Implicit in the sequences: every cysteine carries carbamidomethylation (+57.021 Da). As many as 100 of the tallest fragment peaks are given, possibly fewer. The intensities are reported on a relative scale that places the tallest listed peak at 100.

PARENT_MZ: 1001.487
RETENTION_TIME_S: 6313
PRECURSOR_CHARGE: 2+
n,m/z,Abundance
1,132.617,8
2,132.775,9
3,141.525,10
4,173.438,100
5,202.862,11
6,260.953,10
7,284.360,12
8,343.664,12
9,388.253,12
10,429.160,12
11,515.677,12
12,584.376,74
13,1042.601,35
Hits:
1) SSEDPSDEISSGNIPVLQK | toss-up, 60%
2) other | toss-up, 40%
Observed mass: 2000.959 Da
Identified fragments: y5 584.38, y10 1042.60, y3 388.25, SEDP internal 429.16

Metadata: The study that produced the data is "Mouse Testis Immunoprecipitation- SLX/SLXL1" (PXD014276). Organism: Mus musculus. Sample details: material: testis lysate; treatment: SLX/SLXL1 antibody immunoprecipitation. Enzymatic digestion was performed using trypsin. The method of fragmentation was HCD.